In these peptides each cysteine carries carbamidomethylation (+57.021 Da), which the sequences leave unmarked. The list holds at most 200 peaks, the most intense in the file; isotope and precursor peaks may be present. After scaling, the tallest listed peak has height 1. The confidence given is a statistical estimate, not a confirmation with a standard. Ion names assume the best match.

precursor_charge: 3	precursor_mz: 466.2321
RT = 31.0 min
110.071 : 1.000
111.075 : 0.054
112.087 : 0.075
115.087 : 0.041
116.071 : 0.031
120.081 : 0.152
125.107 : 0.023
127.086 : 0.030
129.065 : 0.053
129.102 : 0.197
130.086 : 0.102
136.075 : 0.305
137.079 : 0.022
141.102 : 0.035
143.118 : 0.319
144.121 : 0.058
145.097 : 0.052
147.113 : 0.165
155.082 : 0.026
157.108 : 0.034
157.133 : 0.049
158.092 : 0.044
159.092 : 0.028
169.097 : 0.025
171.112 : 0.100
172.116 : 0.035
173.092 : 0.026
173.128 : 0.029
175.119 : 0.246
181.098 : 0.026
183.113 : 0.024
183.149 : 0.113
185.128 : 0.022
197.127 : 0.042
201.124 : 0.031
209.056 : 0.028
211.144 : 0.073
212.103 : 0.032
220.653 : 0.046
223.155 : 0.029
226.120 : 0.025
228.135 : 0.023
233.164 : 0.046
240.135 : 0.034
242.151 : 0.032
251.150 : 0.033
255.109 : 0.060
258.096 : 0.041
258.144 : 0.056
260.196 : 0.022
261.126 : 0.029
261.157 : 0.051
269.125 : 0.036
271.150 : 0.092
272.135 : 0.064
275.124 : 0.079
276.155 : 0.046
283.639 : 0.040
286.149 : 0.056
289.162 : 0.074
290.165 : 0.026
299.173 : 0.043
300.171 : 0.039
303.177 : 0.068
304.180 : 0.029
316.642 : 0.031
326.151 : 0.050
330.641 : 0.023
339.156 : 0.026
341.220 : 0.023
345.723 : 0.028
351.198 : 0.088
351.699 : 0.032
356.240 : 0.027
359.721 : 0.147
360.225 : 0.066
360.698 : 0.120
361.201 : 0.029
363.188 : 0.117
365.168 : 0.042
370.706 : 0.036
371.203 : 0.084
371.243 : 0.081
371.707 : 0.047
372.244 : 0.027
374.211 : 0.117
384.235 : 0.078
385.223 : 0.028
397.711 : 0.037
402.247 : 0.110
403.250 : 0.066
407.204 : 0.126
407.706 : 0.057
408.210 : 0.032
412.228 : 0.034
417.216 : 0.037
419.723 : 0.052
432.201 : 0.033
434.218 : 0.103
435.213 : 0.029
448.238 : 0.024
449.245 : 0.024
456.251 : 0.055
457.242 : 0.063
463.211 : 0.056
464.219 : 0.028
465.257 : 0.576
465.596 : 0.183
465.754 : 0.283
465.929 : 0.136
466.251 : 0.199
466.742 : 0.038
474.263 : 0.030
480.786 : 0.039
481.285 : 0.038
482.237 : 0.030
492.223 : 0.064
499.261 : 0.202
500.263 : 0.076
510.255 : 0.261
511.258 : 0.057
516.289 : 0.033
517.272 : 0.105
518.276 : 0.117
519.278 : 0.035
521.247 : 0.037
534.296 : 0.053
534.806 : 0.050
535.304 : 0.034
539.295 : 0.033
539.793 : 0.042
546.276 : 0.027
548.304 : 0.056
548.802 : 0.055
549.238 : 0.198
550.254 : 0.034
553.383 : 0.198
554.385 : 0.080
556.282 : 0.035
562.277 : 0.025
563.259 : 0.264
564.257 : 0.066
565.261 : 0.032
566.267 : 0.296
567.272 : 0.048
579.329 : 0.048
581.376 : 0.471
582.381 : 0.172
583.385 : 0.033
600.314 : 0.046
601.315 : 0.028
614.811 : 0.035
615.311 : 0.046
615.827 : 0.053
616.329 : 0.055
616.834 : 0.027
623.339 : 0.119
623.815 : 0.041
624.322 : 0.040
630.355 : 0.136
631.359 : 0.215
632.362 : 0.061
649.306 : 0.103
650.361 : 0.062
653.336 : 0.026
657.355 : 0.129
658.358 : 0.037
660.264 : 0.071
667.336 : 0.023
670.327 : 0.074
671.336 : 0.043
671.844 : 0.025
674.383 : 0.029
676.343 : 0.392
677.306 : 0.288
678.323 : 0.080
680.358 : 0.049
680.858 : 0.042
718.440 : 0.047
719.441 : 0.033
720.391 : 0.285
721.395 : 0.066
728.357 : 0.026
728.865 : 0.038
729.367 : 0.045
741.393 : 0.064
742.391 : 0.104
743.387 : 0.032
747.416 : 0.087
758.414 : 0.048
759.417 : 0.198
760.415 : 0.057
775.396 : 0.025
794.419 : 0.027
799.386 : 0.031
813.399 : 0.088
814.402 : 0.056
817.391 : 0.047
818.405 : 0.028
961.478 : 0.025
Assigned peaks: 147.113 y1, 276.155 y2, 363.188 y3, 510.255 y4, 623.339 y5, 720.391 y6, 360.698 y6^2+, 272.135 b2, 492.223 b4, 549.238 b5, 275.124 b5^2+, 677.306 b6, 339.156 b6^2+, 129.102 y1-H2O, 130.086 y1-NH3, 258.144 y2-H2O, 173.092 y3-H2O^2+, 255.109 b2-NH3, 330.641 b6-NH3^2+, 435.213 b8-H2O^2+, 407.204 a3, 521.247 a5, 649.306 a6, 434.218 internal RYGG, 112.087 R-NH3 immonium, 120.081 F immonium, 136.075 Y immonium, 137.079 Y immonium 13C, 361.201 y6^2+ 13C, 408.210 a3 13C, 511.258 y4 13C, 721.395 y6 13C
Peptide: DRYGGQPLFSEK
Match confidence: 99%
Elemental formula: C62H93N17O20
Precursor error: -2.7 ppm
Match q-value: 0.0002
Observed mass: 1395.674 Da
Stretches of unproven order: D1-R2, Y3-G4

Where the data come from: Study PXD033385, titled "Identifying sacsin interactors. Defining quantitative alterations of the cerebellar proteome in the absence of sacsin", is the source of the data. Species in the dataset: Homo sapiens and Mus musculus. Conditions of this sample: strain: C57BL/6; material: cerebellum; genotype: wild type; extract: whole tissue lysate (8 M urea); method: Orbitrap Exploris 480. Protease: trypsin. Peptide fragmentation: HCD.